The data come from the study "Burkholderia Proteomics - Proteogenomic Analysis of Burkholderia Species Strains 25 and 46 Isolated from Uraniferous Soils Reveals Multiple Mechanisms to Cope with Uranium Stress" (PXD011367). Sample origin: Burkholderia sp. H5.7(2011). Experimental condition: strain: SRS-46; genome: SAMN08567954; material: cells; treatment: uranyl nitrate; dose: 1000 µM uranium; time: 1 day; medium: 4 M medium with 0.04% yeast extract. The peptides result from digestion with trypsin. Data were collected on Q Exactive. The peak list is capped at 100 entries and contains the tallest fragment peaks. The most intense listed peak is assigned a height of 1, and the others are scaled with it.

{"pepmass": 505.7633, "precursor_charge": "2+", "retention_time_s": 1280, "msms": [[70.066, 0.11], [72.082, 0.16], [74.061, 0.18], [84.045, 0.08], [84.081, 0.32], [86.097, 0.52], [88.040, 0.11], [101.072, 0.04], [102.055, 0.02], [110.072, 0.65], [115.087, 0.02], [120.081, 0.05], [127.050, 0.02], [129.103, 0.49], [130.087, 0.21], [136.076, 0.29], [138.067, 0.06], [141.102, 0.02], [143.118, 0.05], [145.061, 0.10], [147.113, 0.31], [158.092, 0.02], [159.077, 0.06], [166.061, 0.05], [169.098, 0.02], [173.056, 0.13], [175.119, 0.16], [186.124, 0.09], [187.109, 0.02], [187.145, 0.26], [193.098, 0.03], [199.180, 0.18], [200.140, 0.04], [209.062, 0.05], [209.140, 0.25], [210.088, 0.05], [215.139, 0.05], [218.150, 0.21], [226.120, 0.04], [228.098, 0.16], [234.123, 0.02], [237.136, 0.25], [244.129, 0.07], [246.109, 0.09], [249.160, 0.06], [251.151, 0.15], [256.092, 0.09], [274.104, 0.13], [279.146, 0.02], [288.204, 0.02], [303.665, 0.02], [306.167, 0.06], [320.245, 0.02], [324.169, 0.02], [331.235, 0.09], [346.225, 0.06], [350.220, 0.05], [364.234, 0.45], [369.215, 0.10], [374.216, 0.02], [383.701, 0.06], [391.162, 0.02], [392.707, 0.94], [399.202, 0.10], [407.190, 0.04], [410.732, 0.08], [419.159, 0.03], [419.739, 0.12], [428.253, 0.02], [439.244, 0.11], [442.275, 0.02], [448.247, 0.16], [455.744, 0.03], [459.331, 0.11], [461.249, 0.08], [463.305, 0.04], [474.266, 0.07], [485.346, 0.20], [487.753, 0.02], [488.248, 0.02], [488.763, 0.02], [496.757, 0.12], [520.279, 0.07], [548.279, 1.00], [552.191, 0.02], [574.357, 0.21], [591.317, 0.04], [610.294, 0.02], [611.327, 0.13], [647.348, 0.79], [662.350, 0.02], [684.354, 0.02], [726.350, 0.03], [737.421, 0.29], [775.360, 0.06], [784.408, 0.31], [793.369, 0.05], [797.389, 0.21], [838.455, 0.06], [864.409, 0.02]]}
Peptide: DGTYDKIAK - near certain, 99%
Error: +4.0 ppm
Matched intensity: 37%
Bond coverage: 8 of 8
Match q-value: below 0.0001
Interpreted peaks:
- imm T, 74.061
- imm K-NH3, 84.081
- imm L/I, 86.097
- a1, 88.040
- y1-H2O, 129.103
- y1-NH3, 130.087
- imm Y, 136.076
- a2, 145.061
- y1, 147.113
- b2, 173.056
- y2-H2O, 200.140
- y2, 218.150
- a3, 246.109
- b3-H2O, 256.092
- b3, 274.104
- y3, 331.235
- y6++, 369.215
- int YDK, 407.190
- y7-H2O++, 410.732
- b4-H2O, 419.159
- y7++, 419.739
- int DKIA, 428.253
- y8-H2O++, 439.244
- y8++, 448.247
- y4, 459.331
- parent-H2O++, 496.757
- int YDKI, 520.279
- b5, 552.191
- y5, 574.357
- y6, 737.421
- b7-H2O, 775.360
- b7, 793.369
- b8, 864.409
Probably mixed in: TIADHGELR/2 at m/z 506.26, with y1 175.119, b2 215.139, y2 288.204, y4 474.266, y5 611.327, y6 726.350, y7 797.389